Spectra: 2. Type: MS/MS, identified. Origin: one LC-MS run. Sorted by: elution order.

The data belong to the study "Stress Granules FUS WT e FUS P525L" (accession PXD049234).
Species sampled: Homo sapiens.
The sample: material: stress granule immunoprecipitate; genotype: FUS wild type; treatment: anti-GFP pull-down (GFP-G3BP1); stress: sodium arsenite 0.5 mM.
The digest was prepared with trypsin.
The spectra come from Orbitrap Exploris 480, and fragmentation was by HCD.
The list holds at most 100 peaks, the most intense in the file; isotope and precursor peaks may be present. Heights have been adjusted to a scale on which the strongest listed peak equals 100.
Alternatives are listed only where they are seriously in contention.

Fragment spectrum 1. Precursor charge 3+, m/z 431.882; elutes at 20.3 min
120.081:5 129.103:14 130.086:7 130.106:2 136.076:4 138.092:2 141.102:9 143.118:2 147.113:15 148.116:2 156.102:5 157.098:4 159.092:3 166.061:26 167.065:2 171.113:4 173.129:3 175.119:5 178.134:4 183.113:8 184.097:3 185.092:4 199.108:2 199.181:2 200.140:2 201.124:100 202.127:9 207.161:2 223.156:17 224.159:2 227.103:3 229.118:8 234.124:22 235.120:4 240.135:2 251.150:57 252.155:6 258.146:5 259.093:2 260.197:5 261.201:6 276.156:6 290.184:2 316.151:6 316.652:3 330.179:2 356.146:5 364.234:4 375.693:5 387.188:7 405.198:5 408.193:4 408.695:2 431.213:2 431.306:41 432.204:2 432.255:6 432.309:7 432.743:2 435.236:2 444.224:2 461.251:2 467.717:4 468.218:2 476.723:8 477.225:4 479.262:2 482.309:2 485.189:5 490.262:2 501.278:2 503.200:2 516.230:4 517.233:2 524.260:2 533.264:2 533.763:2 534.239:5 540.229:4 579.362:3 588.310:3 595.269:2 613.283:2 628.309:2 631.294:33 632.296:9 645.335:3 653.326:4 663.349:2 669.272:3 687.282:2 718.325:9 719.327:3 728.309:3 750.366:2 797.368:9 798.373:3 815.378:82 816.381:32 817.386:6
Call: DLLHPSPEEEK
Confidence: 0.99
Close rivals: none in contention
Interpreted peaks: 147.113: y1, 276.156: y2, 405.198: y3, 534.239: y4, 631.294: y5, 316.151: y5++, 718.325: y6, 815.378: y7, 408.193: y7++, 476.723: y8++, 533.264: y9++, 229.118: b2, 479.262: b4, 240.135: b4++, 663.349: b6, 129.103: y1-H2O, 130.086: y1-NH3, 258.146: y2-H2O, 387.188: y3-H2O, 516.230: y4-H2O, 613.283: y5-H2O, 797.368: y7-H2O, 467.717: y8-H2O++, 524.260: y9-H2O++, 461.251: b4-H2O, 645.335: b6-H2O, 201.124: a2, 157.098: internal-PS-CO, 185.092: internal-PS, 199.108: internal-PE-CO, 223.156: internal-LH-CO, 227.103: internal-PE, 235.120: internal-HP, 251.150: internal-LH, 259.093: internal-EE, 356.146: internal-PEE, 364.234: internal-LLH, 435.236: internal-LHPS, 485.189: internal-PEEE, 540.229: internal-PSPEE, 669.272: internal-PSPEEE, 130.106: y1-H2O M+1, 148.116: y1 M+1, 202.127: a2 M+1, 224.159: internal-LH-CO M+1, 252.155: internal-LH M+1, 316.652: y5++ M+1, 408.695: y7++ M+1, 468.218: y8-H2O++ M+1, 477.225: y8++ M+1, 517.233: y4-H2O M+1, 533.763: y9++ M+1, 632.296: y5 M+1, 719.327: y6 M+1, 798.373: y7-H2O M+1, 816.381: y7 M+1, 817.386: y7 M+2

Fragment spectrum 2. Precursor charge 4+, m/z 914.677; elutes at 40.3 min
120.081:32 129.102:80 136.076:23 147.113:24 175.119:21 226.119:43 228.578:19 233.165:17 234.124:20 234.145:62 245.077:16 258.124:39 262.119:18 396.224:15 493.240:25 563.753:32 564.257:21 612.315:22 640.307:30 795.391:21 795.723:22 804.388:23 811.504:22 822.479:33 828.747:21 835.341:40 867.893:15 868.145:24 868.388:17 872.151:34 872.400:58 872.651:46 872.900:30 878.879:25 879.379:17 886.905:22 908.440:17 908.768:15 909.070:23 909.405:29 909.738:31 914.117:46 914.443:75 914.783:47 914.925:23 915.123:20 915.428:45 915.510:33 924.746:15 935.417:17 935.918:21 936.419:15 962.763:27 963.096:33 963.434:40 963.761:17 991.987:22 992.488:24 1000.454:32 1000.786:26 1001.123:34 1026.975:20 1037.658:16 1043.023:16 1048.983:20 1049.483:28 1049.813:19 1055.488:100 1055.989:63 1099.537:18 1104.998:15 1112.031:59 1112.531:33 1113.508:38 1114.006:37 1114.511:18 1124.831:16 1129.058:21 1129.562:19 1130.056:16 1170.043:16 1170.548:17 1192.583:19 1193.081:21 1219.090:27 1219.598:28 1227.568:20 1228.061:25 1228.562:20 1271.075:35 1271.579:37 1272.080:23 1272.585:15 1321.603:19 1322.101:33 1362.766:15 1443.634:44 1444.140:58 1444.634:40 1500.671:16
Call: LGPQNFIDETSDIENLLKEEEDYKEENNDSK
Confidence: 0.99
Close rivals: none in contention
Interpreted peaks: 147.113: y1, 234.145: y2, 835.341: y7, 563.753: y9++, 878.879: y14++, 935.417: y15++, 1048.983: y17++, 1113.508: y18++, 1170.043: y19++, 1227.568: y20++, 1271.075: y21++, 1321.603: y22++, 1443.634: y24++, 962.763: y24+++, 1000.454: y25+++, 1049.483: y26+++, 872.151: y29++++, 396.224: b4, 129.102: y1-H2O, 493.240: b5-NH3, 640.307: b6-NH3, 120.081: immonium F, 136.076: immonium Y, 564.257: y9++ M+1, 872.400: y29++++ M+1, 872.651: y29++++ M+2, 872.900: y29++++ M+3, 879.379: y14++ M+1, 935.918: y15++ M+1, 936.419: y15++ M+2, 963.096: y24+++ M+1, 963.434: y24+++ M+2, 963.761: y24+++ M+3, 1000.786: y25+++ M+1, 1001.123: y25+++ M+2, 1049.813: y26+++ M+1, 1114.006: y18++ M+1, 1114.511: y18++ M+2, 1170.548: y19++ M+1, 1228.061: y20++ M+1, 1228.562: y20++ M+2, 1271.579: y21++ M+1, 1272.080: y21++ M+2, 1272.585: y21++ M+3, 1322.101: y22++ M+1, 1444.140: y24++ M+1, 1444.634: y24++ M+2